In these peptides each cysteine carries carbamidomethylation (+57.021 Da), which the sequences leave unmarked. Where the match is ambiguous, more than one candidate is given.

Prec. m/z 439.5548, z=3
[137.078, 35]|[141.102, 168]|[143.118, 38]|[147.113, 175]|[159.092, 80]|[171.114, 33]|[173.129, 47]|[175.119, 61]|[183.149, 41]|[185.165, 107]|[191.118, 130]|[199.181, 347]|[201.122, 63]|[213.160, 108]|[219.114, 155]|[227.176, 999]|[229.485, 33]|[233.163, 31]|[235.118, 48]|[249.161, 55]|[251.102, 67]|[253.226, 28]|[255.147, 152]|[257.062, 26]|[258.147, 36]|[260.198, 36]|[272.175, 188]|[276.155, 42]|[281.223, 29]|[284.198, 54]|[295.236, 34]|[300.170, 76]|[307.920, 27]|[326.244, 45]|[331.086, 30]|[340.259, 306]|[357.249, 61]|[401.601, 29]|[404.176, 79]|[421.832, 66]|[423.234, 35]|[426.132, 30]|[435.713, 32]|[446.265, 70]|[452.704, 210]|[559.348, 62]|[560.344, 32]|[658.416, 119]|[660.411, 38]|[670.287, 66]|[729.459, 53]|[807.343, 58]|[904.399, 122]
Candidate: LWIPHECSFK
Estimated confidence: confident, 99%
Monoisotopic mass: 1315.6383 Da | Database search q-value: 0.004 | Termini: one end was not made by the enzyme
Assignments: 147.113 = y1; 159.092 = imm. W; 272.175 = a2; 300.170 = b2; 404.176 = y6++; 452.704 = y7++; 670.287 = y5; 807.343 = y6; 904.399 = y7

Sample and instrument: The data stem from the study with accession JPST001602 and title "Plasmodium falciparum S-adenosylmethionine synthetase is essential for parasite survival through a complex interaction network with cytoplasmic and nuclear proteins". The sample: organism: Plasmodium falciparum; strain: NF54; extract: streptavidin pull-down of biotinylated proteins; method: nanoLC-MS/MS Orbitrap Exploris 480 DDA positive mode. The proteins had been digested by trypsin. Fragmentation | HCD.